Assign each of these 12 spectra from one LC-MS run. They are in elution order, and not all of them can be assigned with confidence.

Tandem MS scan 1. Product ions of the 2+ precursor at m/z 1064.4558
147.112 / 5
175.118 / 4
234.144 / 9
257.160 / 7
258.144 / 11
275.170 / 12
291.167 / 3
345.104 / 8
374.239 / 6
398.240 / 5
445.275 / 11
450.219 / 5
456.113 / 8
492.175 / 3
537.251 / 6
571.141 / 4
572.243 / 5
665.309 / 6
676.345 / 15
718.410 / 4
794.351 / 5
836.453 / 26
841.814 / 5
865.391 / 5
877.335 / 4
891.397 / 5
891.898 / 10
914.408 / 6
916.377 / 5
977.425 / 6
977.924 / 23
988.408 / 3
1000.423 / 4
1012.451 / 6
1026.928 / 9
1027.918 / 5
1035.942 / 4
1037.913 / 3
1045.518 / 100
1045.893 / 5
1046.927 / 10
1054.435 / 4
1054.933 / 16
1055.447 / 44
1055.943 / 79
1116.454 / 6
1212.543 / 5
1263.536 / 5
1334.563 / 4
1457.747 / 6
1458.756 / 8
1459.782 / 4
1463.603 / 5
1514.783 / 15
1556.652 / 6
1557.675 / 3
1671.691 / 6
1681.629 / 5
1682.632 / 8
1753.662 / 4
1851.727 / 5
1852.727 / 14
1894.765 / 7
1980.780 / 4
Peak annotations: y1 (147.112); y2 (234.144); y4 (450.219); y5 (537.251); b4 (572.243); y6 (665.309); y7 (794.351); y8 (865.391); y17^2+ (914.408); b8 (916.377); y9 (1012.451); p-H2O^2+ (1055.447); p-NH3^2+ (1055.943); b10 (1116.454); y11 (1212.543); b11 (1263.536); b12 (1334.563); b13 (1463.603); y15 (1556.652); y16 (1671.691); b17 (1894.765)
Ranking:
#1 (+57.02)-QDRDSGAEAEFAEQSSESK: weak, 55%
#2 QD(+57.02)RDSGAEAEFAEQSSESK: very weak, 15%
#3 another sequence or form: very weak, 30%
The fragments leave the site open.
Observed mass: 2126.897 Da

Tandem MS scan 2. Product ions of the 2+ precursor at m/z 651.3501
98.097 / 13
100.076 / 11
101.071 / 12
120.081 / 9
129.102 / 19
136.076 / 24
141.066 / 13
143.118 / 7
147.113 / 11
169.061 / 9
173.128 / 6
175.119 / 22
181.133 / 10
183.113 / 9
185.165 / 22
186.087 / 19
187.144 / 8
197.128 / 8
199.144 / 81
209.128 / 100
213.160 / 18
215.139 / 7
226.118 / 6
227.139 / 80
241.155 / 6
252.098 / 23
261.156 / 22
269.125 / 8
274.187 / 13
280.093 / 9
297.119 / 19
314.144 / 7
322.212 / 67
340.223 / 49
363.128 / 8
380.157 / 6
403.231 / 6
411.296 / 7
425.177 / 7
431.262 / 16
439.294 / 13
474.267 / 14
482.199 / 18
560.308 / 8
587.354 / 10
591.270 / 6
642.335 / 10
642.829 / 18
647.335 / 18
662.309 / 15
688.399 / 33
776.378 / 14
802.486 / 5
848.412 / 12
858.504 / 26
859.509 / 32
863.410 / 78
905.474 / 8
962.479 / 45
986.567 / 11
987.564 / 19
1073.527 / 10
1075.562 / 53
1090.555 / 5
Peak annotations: a1 (98.097); y1-H2O (129.102); y1 (147.113); int. LV-CO (185.165); int. TL-CO (187.144); int. TL-H2O (197.128); a2 (199.144); b2-H2O (209.128); int. LV (213.160); int. TL (215.139); b2 (227.139); y2 (261.156); b3-H2O (322.212); b3 (340.223); a4 (411.296); y4 (431.262); b4 (439.294); y5 (560.308); y6 (647.335); y7 (776.378); y8 (863.410); y9 (962.479); y10 (1075.562)
Ranking:
#1 (+26.02)-VTLVSESEGLNK: strong, 85%
#2 another sequence or form: very weak, 15%
Bonds covered: 9 of 11
Observed mass: 1300.686 Da

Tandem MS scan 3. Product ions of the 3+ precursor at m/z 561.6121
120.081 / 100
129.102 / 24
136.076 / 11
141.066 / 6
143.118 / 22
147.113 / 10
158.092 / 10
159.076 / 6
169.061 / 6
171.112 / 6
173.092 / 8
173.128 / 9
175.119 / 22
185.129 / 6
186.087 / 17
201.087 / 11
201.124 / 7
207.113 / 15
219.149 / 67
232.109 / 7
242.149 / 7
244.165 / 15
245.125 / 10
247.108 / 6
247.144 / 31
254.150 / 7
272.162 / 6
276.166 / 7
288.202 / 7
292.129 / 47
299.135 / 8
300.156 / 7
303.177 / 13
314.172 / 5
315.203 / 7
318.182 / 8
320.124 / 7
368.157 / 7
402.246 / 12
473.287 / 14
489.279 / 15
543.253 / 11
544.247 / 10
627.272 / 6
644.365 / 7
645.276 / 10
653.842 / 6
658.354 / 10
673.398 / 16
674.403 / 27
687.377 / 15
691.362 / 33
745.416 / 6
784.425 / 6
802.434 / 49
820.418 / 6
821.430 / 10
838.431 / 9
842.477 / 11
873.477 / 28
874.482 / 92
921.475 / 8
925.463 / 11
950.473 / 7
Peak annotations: imm. F (120.081); y1-H2O (129.102); y1 (147.113); b6-H2O (627.272); y7 (691.362); y8-H2O (820.418); y8 (838.431); y9 (925.463)
Ranking:
#1 (+57.02)-GKAEDSISFGADSTLK: very weak, 20%
#2 GK(+57.02)AEDSISFGADSTLK: very weak, 5%
#3 another sequence or form: moderate, 75%
The fragments leave the site open.
Observed mass: 1681.814 Da

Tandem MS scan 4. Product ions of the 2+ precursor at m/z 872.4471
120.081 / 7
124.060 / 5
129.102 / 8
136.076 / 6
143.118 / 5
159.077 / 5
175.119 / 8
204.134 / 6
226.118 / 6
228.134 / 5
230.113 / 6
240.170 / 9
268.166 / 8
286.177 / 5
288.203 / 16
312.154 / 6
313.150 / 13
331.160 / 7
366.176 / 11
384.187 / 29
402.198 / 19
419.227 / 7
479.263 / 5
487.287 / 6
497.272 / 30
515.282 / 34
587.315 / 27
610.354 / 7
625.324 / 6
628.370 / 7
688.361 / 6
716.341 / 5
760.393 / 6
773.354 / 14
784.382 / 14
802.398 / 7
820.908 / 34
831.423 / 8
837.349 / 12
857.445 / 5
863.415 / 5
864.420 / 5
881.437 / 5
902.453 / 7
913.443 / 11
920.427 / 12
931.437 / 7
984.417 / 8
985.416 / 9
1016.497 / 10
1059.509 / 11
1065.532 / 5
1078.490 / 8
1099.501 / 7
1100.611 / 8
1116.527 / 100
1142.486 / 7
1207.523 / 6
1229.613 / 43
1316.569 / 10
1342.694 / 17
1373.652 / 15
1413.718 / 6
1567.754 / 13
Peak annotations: y1-H2O (129.102); b2 (159.077); b3 (230.113); int. TAL-H2O (268.166); int. TAL (286.177); b4-H2O (313.150); b4 (331.160); b5-H2O (384.187); b5 (402.198); y5 (419.227); a6 (487.287); b6-H2O (497.272); b6 (515.282); y7 (587.315); b7-H2O (610.354); b7 (628.370); y8 (688.361); y9 (802.398); y10-H2O (913.443); y11 (1059.509); y12-NH3 (1099.501); y12 (1116.527); y13 (1229.613); y14 (1342.694); y15 (1413.718)
Ranking:
#1 SAATALIGQT(+27.99)NTPASGGAK: strong, 90%
Bonds covered: 11 of 18
Observed mass: 1742.880 Da

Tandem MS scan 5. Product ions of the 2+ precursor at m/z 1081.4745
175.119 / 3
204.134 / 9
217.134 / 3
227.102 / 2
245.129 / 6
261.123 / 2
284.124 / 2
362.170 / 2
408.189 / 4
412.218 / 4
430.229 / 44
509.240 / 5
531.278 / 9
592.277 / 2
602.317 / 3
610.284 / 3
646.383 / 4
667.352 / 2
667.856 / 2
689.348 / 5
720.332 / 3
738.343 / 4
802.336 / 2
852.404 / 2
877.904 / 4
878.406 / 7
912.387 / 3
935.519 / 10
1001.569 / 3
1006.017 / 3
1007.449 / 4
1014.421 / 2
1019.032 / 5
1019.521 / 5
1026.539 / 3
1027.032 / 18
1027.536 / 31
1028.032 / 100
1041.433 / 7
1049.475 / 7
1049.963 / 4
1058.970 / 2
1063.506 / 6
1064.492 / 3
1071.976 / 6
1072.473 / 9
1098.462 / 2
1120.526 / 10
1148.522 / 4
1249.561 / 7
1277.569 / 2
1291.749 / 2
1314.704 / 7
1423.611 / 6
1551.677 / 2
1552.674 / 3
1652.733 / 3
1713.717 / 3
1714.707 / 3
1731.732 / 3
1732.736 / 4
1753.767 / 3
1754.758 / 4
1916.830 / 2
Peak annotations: no assignments
Ranking: no confident match
Observed mass: 2160.934 Da

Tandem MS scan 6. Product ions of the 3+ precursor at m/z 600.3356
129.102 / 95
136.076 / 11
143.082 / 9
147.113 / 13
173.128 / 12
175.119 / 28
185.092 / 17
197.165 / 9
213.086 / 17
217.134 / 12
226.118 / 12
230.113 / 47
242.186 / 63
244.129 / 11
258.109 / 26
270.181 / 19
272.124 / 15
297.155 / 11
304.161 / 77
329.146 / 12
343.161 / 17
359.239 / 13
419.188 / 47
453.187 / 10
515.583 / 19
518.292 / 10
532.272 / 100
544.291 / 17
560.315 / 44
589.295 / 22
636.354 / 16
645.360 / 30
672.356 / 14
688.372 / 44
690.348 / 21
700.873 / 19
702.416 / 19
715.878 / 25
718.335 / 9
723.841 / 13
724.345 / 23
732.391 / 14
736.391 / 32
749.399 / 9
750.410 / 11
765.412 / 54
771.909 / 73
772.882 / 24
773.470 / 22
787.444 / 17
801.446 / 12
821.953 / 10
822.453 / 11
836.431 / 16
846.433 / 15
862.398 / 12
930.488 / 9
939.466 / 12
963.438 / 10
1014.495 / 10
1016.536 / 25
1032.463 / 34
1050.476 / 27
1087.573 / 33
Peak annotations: a1 (129.102); y1 (147.113); int. VSG-H2O (226.118); a2 (242.186); int. VSG (244.129); b2 (270.181); int. EAA (272.124); y5 (532.272); y6 (589.295); y13^2+ (672.356); y14^2+ (715.878); y15^2+ (765.412); y8 (801.446); y16^2+ (821.953); y16^2+ isotope (822.453); y9 (930.488)
Ranking:
#1 (+57.02)-VIVSGIDKELVGNEAAK: moderate, 80%
#2 another sequence or form: very weak, 20%
Observed mass: 1797.985 Da

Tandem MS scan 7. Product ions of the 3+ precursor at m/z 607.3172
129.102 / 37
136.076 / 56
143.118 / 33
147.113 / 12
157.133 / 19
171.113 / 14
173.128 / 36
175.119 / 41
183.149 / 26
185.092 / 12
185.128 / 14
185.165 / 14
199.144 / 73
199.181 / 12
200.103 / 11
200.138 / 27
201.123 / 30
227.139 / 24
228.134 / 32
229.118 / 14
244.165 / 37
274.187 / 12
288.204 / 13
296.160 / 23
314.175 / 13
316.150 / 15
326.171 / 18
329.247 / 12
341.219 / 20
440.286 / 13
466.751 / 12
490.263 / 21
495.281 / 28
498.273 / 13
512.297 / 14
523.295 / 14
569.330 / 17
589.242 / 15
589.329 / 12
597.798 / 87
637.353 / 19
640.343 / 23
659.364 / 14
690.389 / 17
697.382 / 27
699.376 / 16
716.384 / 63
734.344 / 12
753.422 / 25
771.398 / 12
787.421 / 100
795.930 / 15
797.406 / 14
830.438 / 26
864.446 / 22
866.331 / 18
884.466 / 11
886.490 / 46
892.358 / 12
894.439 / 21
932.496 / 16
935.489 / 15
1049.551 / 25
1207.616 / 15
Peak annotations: imm. Y (136.076); y1 (175.119); a2 (199.144); b2 (227.139); int. VAG (228.134); y2 (288.204); b3-H2O (296.160); b3 (314.175); int. SID (316.150); y4 (512.297); y5 (659.364); y6 (716.384); b8 (771.398); y7 (787.421); y15^2+ (797.406); y8 (886.490); y9 (1049.551); y11 (1207.616)
Ranking:
#1 (+42.01)-ALSIDAGTYVAGFSHLR: strong, 85%
#2 another sequence or form: very weak, 15%
Bonds covered: 11 of 16
Observed mass: 1818.930 Da

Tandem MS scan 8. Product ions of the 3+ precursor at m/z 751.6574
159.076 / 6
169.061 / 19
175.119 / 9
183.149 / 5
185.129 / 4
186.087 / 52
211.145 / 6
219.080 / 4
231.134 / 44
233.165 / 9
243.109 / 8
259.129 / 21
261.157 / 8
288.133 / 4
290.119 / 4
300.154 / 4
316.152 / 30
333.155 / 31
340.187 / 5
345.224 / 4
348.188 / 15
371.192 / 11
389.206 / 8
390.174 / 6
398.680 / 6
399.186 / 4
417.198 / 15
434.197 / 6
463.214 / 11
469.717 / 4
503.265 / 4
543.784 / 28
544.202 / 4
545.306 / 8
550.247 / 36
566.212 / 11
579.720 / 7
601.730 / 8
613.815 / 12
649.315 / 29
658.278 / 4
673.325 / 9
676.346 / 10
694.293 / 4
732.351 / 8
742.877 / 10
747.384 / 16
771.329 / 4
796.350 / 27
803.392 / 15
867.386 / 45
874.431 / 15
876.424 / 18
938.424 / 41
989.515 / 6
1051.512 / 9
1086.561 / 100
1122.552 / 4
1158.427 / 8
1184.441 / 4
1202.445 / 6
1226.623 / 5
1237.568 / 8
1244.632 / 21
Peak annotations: b2-NH3 (169.061); int. AL (185.129); b2 (186.087); int. AM(+15.99) (219.080); y2 (261.157); int. AAM(+15.99) (290.119); int. IDA (300.154); b3 (333.155); y3 (348.188); int. DALA (371.192); int. ISTS (389.206); y7^2+ (398.680); y8^2+ (434.197); y4 (463.214); y9^2+ (469.717); y5 (550.247); y6 (649.315); y7-CH4SO (732.351); y7 (796.350); y8-CH4SO (803.392); y8 (867.386); y9-CH4SO (874.431); y9 (938.424); y10 (1051.512); y11 (1122.552); b11-H2O (1184.441); b11 (1202.445); y12 (1237.568)
Ranking:
#1 GQFISTSEIDALAAM(+15.99)VSDSNK, carrying an iron(III) ion in place of three protons (+52.911 Da) at an undetermined site: strong, 90%
Observed mass: 2251.950 Da

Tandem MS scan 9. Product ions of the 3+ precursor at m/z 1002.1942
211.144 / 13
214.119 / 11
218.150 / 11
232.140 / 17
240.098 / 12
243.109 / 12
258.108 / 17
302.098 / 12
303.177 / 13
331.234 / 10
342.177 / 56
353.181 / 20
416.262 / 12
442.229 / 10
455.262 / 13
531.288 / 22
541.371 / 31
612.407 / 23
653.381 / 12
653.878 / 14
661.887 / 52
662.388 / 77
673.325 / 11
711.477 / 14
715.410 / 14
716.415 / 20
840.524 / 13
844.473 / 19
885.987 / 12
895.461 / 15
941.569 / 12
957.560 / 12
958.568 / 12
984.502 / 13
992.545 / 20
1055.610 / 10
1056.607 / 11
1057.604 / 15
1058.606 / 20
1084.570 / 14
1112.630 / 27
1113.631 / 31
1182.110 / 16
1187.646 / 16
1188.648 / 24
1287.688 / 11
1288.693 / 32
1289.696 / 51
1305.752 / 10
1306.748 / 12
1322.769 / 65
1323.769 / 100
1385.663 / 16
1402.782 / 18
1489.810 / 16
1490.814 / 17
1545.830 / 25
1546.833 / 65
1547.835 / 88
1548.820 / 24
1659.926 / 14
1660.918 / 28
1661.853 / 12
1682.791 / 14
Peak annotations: y2 (218.150); b2-H2O (240.098); b2 (258.108); y3 (331.234); b3-H2O (353.181); b4 (442.229); y5 (541.371); y6 (612.407); y13^2+ (661.887); y13^2+ isotope (662.388); y7 (711.477); y8 (840.524); y9 (941.569); b10 (984.502); y10 (1055.610); y10 isotope (1056.607); y11 (1112.630); y11 isotope (1113.631); y23^2+ (1182.110); y13-NH3 (1305.752); y13-NH3 isotope (1306.748); y13 (1322.769); y13 isotope (1323.769); b16 (1682.791)
Ranking:
#1 EQLASLGGEVVGEDYLPLGNTEVAPIIAK and a sodium ion in place of a proton (+21.982 Da), position not fixed by the fragments: strong, 90%
Observed mass: 3003.561 Da

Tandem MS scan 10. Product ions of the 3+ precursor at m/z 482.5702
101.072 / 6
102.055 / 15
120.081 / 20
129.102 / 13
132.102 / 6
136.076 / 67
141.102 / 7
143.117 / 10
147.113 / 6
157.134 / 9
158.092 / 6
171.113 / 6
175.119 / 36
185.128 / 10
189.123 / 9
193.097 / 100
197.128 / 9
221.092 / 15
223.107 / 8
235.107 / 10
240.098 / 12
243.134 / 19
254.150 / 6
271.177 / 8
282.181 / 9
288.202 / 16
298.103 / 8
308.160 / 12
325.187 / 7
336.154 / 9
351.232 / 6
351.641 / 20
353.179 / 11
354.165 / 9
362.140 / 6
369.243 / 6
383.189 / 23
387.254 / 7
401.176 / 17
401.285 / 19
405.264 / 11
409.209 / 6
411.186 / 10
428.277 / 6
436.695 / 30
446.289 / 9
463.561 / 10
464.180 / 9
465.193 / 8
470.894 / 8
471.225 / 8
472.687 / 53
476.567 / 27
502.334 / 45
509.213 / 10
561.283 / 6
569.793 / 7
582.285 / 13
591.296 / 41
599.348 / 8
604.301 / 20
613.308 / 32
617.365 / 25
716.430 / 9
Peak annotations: imm. Y (136.076); int. AI-CO (157.134); y1-NH3 (158.092); y1 (175.119); int. AI (185.128); a2 (193.097); b2 (221.092); y2-NH3 (271.177); y2 (288.202); y3 (401.285); y11^3+ (409.209); y12^3+ (463.561); p-H2O^3+ (476.567); y4 (502.334); y10-NH3^2+ (561.283); y10^2+ (569.793); y5-H2O (599.348); y11-H2O^2+ (604.301); y11^2+ (613.308); y5 (617.365); y6 (716.430)
Ranking:
#1 GYSAEAIVDTILR plus a calcium ion in place of two protons (+37.947 Da), site not determined: strong, 90%
Observed mass: 1444.689 Da

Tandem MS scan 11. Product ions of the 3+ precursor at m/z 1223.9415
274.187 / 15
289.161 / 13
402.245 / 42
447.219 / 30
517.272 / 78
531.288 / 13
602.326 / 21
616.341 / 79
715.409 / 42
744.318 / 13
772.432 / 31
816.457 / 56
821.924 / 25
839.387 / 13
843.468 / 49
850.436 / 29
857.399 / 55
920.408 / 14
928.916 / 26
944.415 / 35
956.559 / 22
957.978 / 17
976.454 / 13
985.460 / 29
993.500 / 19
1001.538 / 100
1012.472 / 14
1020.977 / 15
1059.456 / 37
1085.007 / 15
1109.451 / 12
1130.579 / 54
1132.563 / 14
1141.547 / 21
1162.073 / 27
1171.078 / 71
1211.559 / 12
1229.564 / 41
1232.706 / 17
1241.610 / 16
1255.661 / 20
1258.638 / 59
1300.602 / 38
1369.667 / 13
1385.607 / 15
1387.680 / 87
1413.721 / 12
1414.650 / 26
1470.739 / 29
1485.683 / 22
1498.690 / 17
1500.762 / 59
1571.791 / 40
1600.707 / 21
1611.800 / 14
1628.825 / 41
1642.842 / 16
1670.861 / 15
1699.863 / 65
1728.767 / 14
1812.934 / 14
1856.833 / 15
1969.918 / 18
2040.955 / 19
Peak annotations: y2 (274.187); y3 (402.245); y4 (517.272); y5 (616.341); y6 (715.409); b6 (744.318); y7 (816.457); b7-H2O (839.387); y15^2+ (850.436); b7 (857.399); b17-NH3^2+ (920.408); b17^2+ (928.916); b18-H2O^2+ (976.454); b18^2+ (985.460); y9 (1001.538); b19-NH3^2+ (1012.472); b19^2+ (1020.977); b9 (1059.456); b20^2+ (1085.007); y10 (1130.579); b21^2+ (1141.547); b11-H2O (1211.559); b11 (1229.564); y11-NH3 (1241.610); y11 (1258.638); b12 (1300.602); y12-H2O (1369.667); y12 (1387.680); b13 (1414.650); b14 (1485.683); y13 (1500.762); b15 (1600.707); y14-NH3 (1611.800); y14 (1628.825); y15 (1699.863); b16 (1728.767); y16 (1812.934); b17 (1856.833); b18 (1969.918); b19 (2040.955)
Ranking:
#1 EEAEREISN(+0.98)GIANADQQLAQLEQEGQTVVDQVR at M+1: strong, 90%
Bonds covered: 23 of 32
Observed mass: 3668.803 Da (M+1 peak)

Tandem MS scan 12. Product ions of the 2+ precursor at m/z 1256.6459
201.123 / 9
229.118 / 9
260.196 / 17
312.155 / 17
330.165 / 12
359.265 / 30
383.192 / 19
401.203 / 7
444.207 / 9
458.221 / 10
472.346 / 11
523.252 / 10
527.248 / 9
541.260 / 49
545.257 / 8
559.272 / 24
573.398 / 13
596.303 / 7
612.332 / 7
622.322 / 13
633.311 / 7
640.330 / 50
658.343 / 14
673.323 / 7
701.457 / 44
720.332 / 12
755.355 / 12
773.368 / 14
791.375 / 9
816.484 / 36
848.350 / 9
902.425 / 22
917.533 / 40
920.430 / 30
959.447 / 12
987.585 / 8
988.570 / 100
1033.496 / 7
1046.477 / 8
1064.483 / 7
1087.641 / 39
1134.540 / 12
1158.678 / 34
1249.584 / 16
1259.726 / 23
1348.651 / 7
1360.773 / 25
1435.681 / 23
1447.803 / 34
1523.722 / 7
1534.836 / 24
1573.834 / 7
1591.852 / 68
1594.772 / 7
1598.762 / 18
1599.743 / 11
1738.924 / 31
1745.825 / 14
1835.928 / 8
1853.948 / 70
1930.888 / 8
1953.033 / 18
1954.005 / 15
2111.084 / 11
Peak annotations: a2 (201.123); b2 (229.118); y2 (260.196); b3-H2O (312.155); b3 (330.165); y3 (359.265); b4-H2O (383.192); b4 (401.203); b5 (458.221); y4 (472.346); b6-H2O (541.260); b6 (559.272); y5 (573.398); b7-H2O (640.330); b7 (658.343); y7 (701.457); b8-H2O (755.355); b8 (773.368); y8 (816.484); b9-H2O (902.425); y9 (917.533); b9 (920.430); b10-H2O (959.447); y10 (988.570); b11-H2O (1046.477); b11 (1064.483); y11 (1087.641); y12 (1158.678); y13 (1259.726); y14 (1360.773); y15 (1447.803); b16 (1523.722); y16 (1534.836); y17-H2O (1573.834); y17 (1591.852); b17 (1594.772); y18 (1738.924); y19-H2O (1835.928); y19 (1853.948); y20 (1953.033); y22 (2111.084)
Ranking:
#1 DLTAGTVDFGSSTTAVATN(+0.98)GATIVLK at M+1: strong, 90%
Bonds covered: 22 of 25
Observed mass: 2511.277 Da (M+1 peak)

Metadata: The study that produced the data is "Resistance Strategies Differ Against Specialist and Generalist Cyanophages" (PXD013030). Sample conditions: organism: Synechococcus; treatment: cyanophage infection. Digestion of the proteins employed trypsin. Fragmentation: HCD; instrument: Q Exactive.